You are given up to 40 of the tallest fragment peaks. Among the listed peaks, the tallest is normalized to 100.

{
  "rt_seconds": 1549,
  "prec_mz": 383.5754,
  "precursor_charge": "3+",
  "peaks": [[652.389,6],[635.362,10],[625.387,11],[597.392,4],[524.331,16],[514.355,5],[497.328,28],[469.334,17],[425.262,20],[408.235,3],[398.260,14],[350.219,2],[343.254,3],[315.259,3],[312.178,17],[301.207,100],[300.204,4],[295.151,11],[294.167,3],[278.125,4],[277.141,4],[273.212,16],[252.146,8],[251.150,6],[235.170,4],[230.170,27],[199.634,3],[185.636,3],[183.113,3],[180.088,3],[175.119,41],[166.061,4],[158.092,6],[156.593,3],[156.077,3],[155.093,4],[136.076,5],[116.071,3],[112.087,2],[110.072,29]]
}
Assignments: 175.119 y1 +R, 312.178 y2 +H, 156.593 y2^2, 425.262 y3 +I, 524.331 y4 +V, 652.389 y5 +Q, 301.207 b1 +[+229.1629]-A, 398.260 b2 +P, 497.328 b3 +V, 625.387 b4 +Q, 158.092 y1-NH3, 294.167 y2-H2O, 295.151 y2-NH3, 408.235 y3-NH3, 635.362 y5-NH3, 273.212 a1, 469.334 a3, 597.392 a4, 251.150 internal IH, 350.219 internal VIH, 110.072 imm(H), 112.087 imm(R-NH3), 230.170 intact tag
Best match: [+229.1629]-APVQVIHR - 99%
Monoisotopic mass: 1147.7029 Da; Cleavages seen: 7 of 7; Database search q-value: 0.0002; Organism: Homo sapiens; Measured neutral mass: 1147.704 Da; Residues the ladder does not order: none

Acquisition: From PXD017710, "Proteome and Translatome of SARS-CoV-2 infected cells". The material is from Homo sapiens. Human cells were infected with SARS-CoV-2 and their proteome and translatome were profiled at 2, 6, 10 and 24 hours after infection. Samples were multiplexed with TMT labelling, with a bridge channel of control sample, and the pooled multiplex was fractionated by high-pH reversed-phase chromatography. Recorded for this sample: run type: fraction series; material: cells; fraction: 5. The proteins underwent trypsin digestion. Which instrument and fragmentation? Q Exactive HF and HCD.